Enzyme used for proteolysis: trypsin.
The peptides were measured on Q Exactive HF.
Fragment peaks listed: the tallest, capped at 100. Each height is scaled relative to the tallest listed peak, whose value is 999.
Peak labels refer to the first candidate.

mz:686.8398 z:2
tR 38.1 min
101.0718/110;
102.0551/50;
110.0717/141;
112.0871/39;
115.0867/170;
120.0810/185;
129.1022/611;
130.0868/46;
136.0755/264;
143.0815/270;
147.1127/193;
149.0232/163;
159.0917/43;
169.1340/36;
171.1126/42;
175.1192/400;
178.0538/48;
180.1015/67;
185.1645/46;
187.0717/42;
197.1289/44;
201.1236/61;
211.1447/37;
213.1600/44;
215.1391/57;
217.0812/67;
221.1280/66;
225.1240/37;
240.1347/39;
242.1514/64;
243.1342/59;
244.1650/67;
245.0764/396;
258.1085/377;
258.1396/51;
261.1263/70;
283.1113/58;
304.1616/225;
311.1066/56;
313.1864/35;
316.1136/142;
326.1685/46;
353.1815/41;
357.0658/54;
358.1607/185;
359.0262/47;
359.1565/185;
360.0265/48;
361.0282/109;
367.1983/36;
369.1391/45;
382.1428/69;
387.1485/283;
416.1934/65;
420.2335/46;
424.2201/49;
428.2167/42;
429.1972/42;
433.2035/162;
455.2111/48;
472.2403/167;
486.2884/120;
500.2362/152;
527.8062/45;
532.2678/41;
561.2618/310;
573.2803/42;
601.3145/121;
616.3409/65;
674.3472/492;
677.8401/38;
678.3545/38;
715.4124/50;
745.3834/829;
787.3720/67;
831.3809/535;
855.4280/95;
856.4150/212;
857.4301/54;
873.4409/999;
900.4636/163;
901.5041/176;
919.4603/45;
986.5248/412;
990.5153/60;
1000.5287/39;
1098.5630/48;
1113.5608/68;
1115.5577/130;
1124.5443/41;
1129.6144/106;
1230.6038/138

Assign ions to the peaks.
  175.1192 y1
  304.1616 y2
  433.2035 y3
  561.2618 y4
  674.3472 y5
  745.3834 y6
  873.4409 y7
  986.5248 y8
  1230.6038 y10
  143.0815 b2
  258.1085 b3
  387.1485 b4
  500.2362 b5
  855.4280 y7-H2O
  856.4150 y7-NH3
  428.2167 y7-H2O 2+
  369.1391 b4-H2O
  115.0867 a2
  359.1565 a4
  472.2403 a5
  187.0717 int AD
  215.1391 int EL-CO
  217.0812 int DE-CO
  225.1240 int EL-H2O
  242.1514 int LQ
  243.1342 int EL
  245.0764 int DE
  313.1864 int LQA
  316.1136 int ADE
  358.1607 int DEL
  429.1972 int ADEL
  101.0718 Q immonium
  102.0551 E immonium
  112.0871 R-NH3 immonium

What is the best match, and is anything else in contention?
{"AADELQALQEER": "very strong"}

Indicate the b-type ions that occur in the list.
b2, b3, b4 and b5.

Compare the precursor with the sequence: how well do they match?
From the calculated m/z, 686.8388, an error of +1.5 ppm follows.

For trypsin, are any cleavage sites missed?
No, none.